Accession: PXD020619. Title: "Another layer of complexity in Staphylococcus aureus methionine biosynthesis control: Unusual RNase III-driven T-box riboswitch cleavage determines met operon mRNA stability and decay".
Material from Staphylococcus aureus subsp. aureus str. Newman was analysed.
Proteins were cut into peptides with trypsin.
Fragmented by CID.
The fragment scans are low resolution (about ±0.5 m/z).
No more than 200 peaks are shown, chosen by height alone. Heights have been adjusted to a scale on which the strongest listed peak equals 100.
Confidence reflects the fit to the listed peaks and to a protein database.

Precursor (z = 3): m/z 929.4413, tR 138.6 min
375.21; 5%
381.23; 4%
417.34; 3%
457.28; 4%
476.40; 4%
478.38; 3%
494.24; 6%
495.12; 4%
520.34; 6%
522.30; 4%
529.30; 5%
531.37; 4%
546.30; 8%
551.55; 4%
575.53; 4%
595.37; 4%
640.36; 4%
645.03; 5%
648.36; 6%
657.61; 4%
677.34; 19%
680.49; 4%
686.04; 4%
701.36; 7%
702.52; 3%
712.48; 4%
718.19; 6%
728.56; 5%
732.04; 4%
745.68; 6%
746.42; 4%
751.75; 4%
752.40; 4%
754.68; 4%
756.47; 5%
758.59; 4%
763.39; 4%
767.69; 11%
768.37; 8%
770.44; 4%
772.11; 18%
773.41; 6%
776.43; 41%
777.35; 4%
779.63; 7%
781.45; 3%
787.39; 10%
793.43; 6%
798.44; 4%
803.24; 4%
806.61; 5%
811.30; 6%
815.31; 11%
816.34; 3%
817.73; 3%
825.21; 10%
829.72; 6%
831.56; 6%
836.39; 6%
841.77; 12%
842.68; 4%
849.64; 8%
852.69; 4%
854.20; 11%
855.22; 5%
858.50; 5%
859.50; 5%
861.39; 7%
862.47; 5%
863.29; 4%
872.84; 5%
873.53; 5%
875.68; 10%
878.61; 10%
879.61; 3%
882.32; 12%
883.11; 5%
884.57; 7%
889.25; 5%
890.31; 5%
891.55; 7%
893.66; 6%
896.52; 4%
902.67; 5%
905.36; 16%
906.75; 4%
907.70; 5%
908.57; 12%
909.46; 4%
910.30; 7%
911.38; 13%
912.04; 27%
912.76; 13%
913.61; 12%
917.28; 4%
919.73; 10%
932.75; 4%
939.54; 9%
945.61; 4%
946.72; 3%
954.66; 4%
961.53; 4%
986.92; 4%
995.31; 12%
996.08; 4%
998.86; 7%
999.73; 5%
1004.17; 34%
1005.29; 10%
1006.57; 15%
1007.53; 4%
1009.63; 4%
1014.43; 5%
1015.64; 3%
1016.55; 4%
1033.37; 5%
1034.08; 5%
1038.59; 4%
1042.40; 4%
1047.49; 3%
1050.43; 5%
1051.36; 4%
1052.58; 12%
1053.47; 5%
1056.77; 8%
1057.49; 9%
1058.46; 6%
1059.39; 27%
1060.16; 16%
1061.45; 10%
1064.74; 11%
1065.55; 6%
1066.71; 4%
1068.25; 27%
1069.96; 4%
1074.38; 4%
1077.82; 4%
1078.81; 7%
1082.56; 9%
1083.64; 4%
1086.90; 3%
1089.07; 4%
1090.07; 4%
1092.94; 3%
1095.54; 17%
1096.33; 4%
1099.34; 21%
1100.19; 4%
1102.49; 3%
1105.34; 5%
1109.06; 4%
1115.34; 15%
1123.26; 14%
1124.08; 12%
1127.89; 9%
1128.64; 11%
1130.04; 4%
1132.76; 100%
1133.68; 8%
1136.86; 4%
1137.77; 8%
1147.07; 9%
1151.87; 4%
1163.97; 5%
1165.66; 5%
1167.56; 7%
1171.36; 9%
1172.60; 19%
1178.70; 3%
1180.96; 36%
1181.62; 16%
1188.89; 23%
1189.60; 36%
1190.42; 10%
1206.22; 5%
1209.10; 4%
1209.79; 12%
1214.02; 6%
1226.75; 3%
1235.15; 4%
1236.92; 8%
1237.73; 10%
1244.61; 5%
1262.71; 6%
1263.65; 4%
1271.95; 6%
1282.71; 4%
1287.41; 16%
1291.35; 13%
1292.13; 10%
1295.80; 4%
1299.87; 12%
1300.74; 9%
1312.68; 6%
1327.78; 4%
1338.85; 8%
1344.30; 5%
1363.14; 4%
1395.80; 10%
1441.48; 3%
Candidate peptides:
- VSGDYFNLIDHNDGTMSFAVADVIGK via the M+1 peak, tentative, 60%
- VSGDYFN[Deamidated]LIDHNDGTMSFAVADVIGK, doubtful, 15%
- VSGDYFNLIDHN[Deamidated]DGTMSFAVADVIGK, doubtful, 10%
- something unlisted, doubtful, 15%
Species: Staphylococcus aureus
Peak identities, taking the likeliest candidate: 522.30: b5, 531.37: y5, 701.36: y7, 702.52: y7 M+1, 825.21: b15 2+, 919.73: y9, 1006.57: y10, 1059.39: y20 2+, 1127.89: b21 2+, 1132.76: y21 2+, 1137.77: y11